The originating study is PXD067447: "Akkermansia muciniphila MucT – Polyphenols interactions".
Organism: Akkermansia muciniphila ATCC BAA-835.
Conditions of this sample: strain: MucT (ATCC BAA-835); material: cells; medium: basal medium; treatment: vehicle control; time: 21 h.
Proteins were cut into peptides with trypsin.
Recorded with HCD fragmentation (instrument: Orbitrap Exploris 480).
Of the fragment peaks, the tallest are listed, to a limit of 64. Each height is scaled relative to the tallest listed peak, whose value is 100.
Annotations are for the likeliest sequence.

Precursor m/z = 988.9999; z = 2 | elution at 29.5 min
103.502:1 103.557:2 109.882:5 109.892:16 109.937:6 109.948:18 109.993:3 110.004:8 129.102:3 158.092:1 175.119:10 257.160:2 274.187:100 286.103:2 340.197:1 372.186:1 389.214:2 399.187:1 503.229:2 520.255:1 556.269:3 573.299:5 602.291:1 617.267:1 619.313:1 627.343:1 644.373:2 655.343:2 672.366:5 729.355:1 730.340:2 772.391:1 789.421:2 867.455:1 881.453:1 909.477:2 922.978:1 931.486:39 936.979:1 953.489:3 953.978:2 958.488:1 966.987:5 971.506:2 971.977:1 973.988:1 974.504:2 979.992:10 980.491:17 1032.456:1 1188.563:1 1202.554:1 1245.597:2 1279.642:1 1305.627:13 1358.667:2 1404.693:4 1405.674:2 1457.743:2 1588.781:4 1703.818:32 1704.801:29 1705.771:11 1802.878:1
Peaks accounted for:
y1-NH3 158.092
y1 175.119
y2-NH3 257.160
y2 274.187
b3-H2O 286.103
y3-NH3 372.186
y3 389.214
b4-H2O 399.187
y4-NH3 503.229
y4 520.255
b5-NH3 556.269
b5 573.299
y5-NH3 602.291
a6 644.373
b6-NH3 655.343
b6 672.366
y7 789.421
y17-NH3^2 922.978
y17^2 931.486
p-H2O^2 979.992
p-NH3^2 980.491
b11 1188.563
b12 1245.597
y12 1305.627
b13 1358.667
y13 1404.693
b14 1457.743
b15 1588.781
b16 1703.818
b17 1802.878
ID: DTSLRVPSGC[Propionamide]TGIVMDVR
Confidence: possible
Measured neutral mass: 1975.985 Da